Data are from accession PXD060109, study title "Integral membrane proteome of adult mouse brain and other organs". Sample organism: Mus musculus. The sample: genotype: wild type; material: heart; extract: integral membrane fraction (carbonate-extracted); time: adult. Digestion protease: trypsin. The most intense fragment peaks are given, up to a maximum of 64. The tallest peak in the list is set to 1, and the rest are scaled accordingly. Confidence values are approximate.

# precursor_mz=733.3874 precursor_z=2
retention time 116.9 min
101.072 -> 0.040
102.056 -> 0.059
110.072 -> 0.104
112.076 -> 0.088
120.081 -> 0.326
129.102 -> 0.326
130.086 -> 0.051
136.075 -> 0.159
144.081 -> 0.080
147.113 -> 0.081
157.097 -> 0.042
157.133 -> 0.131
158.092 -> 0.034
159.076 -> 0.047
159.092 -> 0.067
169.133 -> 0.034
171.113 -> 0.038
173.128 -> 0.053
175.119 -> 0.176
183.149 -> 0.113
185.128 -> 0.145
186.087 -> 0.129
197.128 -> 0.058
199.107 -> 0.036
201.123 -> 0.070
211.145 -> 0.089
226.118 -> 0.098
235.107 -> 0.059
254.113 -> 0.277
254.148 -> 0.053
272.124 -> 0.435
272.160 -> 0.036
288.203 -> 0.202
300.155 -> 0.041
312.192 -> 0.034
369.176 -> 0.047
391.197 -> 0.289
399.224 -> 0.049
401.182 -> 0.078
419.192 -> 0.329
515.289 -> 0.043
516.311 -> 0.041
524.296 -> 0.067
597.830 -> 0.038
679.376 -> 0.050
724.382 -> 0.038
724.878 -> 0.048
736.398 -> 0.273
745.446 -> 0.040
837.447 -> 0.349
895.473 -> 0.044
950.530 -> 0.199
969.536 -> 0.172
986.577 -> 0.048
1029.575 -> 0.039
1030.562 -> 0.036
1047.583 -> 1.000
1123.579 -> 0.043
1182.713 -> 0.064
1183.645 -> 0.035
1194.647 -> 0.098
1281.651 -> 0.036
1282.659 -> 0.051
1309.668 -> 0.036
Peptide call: (fo)-KDFPLTGYVELR (60%); K(fo)DFPLTGYVELR (30%)
Localization is not certain.
Source protein: NADH dehydrogenase [ubiquinone] iron-sulfur protein 3, mitochondrial (Ndufs3, Q9DCT2) | Protein positions: 199-210 | Organism: Mus musculus
Interpreted peaks under the best match:
101.072 -> 0.040 ?
102.056 -> 0.059 Imm-E
110.072 -> 0.104 ?
112.076 -> 0.088 ?
120.081 -> 0.326 Imm-F
129.102 -> 0.326 a1
130.086 -> 0.051 ?
136.075 -> 0.159 Imm-Y
144.081 -> 0.080 ?
147.113 -> 0.081 ?
157.097 -> 0.042 b1
157.133 -> 0.131 ?
158.092 -> 0.034 y1-NH3
159.076 -> 0.047 int TG
159.092 -> 0.067 ?
169.133 -> 0.034 ?
171.113 -> 0.038 ?
173.128 -> 0.053 ?
175.119 -> 0.176 y1
183.149 -> 0.113 int PL-CO
185.128 -> 0.145 ?
186.087 -> 0.129 ?
197.128 -> 0.058 ?
199.107 -> 0.036 ?
201.123 -> 0.070 ?
211.145 -> 0.089 int PL
226.118 -> 0.098 ?
235.107 -> 0.059 ?
254.113 -> 0.277 b2-H2O
254.148 -> 0.053 int LTG-H2O
272.124 -> 0.435 b2
272.160 -> 0.036 int LTG
288.203 -> 0.202 y2
300.155 -> 0.041 ?
312.192 -> 0.034 int PLT
369.176 -> 0.047 ?
391.197 -> 0.289 a3
399.224 -> 0.049 ?
401.182 -> 0.078 b3-H2O
419.192 -> 0.329 b3
515.289 -> 0.043 y9-H2O 2+
516.311 -> 0.041 y4
524.296 -> 0.067 y9 2+
597.830 -> 0.038 y10 2+
679.376 -> 0.050 y5
724.382 -> 0.038 precursor-H2O 2+
724.878 -> 0.048 precursor-NH3 2+
736.398 -> 0.273 y6
745.446 -> 0.040 ?
837.447 -> 0.349 y7
895.473 -> 0.044 ?
950.530 -> 0.199 y8
969.536 -> 0.172 ?
986.577 -> 0.048 ?
1029.575 -> 0.039 y9-H2O
1030.562 -> 0.036 y9-NH3
1047.583 -> 1.000 y9
1123.579 -> 0.043 ?
1182.713 -> 0.064 ?
1183.645 -> 0.035 ?
1194.647 -> 0.098 y10
1281.651 -> 0.036 ?
1282.659 -> 0.051 ?
1309.668 -> 0.036 y11